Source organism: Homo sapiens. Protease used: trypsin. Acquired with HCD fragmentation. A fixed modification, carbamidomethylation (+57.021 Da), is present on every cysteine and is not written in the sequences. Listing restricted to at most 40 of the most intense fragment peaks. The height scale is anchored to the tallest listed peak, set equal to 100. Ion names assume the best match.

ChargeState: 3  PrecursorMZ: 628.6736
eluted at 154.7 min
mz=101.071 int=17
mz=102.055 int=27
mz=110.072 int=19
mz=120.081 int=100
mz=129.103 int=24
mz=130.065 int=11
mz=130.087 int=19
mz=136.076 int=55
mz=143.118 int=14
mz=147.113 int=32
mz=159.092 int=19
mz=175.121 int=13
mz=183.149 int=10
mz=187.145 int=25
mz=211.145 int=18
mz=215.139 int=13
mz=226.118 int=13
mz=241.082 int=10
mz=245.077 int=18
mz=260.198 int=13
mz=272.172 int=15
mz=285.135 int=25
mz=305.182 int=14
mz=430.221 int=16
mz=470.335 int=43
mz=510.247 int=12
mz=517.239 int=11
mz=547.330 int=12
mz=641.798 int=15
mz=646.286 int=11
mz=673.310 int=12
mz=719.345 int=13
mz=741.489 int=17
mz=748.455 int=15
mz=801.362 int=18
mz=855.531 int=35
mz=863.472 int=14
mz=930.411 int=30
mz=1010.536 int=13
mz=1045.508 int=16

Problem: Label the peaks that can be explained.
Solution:
immonium Q	101.071
immonium E	102.055
immonium H	110.072
immonium F	120.081
y1-H2O	129.103
y1-NH3	130.087
immonium Y	136.076
y1	147.113
internal LP-CO	183.149
y3 2+	187.145
internal LP	211.145
internal TL	215.139
internal PQ	226.118
y2	260.198
b2	285.135
y4	470.335
b4	510.247
internal PQYQ	517.239
internal PQYQE	646.286
b5	673.310
y7	741.489
y8	855.531
b7	930.411

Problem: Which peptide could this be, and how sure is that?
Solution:
1. FHPQYQEVNGTLPLIK	99%

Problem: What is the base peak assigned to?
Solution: That's immonium F at m/z 120.081, in other words the immonium ion of phenylalanine.